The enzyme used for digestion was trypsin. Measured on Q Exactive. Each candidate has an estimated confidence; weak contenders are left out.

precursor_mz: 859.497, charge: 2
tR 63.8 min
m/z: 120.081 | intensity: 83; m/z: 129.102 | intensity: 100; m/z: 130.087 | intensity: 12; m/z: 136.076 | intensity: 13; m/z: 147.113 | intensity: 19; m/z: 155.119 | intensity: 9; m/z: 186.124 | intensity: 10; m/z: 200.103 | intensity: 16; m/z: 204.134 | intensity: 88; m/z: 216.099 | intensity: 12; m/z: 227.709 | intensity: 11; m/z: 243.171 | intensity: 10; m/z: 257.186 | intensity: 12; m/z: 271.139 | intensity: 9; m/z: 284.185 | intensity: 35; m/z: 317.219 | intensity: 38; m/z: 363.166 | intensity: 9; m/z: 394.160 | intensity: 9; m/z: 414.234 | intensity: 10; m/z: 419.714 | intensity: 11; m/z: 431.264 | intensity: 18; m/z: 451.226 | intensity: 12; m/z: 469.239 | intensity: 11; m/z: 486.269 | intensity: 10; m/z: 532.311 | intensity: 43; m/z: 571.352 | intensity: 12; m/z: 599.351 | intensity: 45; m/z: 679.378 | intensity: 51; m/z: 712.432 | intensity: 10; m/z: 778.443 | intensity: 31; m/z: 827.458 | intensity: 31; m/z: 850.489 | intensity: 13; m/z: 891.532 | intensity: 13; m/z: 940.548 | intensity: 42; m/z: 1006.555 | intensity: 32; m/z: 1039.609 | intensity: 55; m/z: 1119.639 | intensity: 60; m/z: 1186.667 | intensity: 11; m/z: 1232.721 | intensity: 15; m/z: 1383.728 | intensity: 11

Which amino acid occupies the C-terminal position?
K, that is, lysine.

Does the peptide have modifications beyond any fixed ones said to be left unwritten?
Nope.

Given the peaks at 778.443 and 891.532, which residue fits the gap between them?
For a gap of 113.089, the match is leucine or isoleucine (L/I), with residue mass 113.084.

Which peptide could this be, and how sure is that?
1. KSAAQILDIVFTNIGK | confident

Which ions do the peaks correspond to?
- y_1-H2O, 129.102
- y_2, 204.134
- immonium F, 120.081
- y_10, 1119.639
- b_10, 1039.609
- y_6, 679.378
- b_6, 599.351
- y_5, 532.311
- b_9, 940.548
- y_3, 317.219
- y_9, 1006.555
- b_8, 827.458
- y_7, 778.443
- y_1, 147.113
- y_4, 431.264
- internal AQ, 200.103
- y_11, 1232.721
- y_8, 891.532
- precursor-H2O^2+, 850.489
- a_6, 571.352
- internal TN, 216.099
- y_1-NH3, 130.087
- b_11, 1186.667
- b_5-NH3, 469.239
- b_7, 712.432
- b_5, 486.269
- y_2-H2O, 186.124
- b_8^2+, 414.234
- internal FTN, 363.166
- internal AAQ, 271.139